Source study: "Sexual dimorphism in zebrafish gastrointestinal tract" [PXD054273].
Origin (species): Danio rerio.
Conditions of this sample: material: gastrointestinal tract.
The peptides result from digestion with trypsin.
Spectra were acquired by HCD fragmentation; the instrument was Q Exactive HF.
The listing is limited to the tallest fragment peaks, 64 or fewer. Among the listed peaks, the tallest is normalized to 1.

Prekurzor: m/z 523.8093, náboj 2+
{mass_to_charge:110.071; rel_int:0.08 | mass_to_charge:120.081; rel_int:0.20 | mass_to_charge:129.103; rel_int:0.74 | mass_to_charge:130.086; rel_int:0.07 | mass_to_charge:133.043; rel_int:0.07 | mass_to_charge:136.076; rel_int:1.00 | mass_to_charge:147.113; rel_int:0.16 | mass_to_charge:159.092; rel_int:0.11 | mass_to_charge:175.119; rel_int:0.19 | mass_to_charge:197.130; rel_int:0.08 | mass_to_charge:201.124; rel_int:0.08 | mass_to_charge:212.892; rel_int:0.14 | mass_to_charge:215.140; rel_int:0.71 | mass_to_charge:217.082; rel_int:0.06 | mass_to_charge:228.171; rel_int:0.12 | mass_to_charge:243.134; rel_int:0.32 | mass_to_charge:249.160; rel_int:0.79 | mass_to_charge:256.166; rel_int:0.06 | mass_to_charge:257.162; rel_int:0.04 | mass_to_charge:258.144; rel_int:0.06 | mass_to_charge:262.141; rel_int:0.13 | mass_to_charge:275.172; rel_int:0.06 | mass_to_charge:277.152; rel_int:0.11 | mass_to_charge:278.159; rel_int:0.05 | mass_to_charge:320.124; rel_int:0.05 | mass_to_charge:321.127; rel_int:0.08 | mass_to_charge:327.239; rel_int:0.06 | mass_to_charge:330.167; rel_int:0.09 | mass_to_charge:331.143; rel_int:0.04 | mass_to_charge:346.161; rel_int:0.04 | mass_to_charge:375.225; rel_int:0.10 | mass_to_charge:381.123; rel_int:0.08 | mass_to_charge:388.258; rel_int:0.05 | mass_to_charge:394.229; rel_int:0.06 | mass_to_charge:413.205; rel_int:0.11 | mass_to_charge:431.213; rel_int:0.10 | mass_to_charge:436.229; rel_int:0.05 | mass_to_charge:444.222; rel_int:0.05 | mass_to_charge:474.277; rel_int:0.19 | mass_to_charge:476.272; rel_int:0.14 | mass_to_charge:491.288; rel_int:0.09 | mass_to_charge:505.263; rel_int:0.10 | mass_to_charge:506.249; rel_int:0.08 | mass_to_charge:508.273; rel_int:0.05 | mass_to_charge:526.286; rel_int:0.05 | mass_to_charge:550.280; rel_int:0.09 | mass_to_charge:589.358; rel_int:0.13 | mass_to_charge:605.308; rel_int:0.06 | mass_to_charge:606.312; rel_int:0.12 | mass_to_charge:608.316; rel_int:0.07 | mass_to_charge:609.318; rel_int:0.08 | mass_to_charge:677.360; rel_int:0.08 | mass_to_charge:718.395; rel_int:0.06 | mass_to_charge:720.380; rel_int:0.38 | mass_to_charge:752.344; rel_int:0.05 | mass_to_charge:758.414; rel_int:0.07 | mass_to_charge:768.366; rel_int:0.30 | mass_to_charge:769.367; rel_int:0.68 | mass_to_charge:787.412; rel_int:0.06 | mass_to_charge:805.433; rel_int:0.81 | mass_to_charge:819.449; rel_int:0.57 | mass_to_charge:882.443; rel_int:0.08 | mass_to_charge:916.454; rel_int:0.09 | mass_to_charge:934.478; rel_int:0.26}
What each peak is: 819.449 [y8+], 720.380 [y7+], 120.081 [F immonium], 474.277 [y9++], 175.119 [y1+], 228.171 [b2+], 550.280 [y5+], 327.239 [b3+], 436.229 [y4+]
Assignment: VKVGINGFGR
Confidence: 99%
Alternative assignments: none
Precursor mass error: +0.7 ppm
Intensity explained: 17%
Source protein: Glyceraldehyde-3-phosphate dehydrogenase (gapdh, Q5XJ10)
Protein's organism: Danio rerio
Observed mass: 1045.604 Da
Residues whose order the peaks leave open: G4-I5, G7-G9
Further peaks fit a co-eluting peptide: LESELTIDK (2+), giving 147.113 [y1+], 243.134 [b2+], 262.141 [y2+], 330.167 [b3+], 375.225 [y3+], 476.272 [y4+], 589.358 [y5+], 718.395 [y6+], 805.433 [y7+], 934.478 [y8+]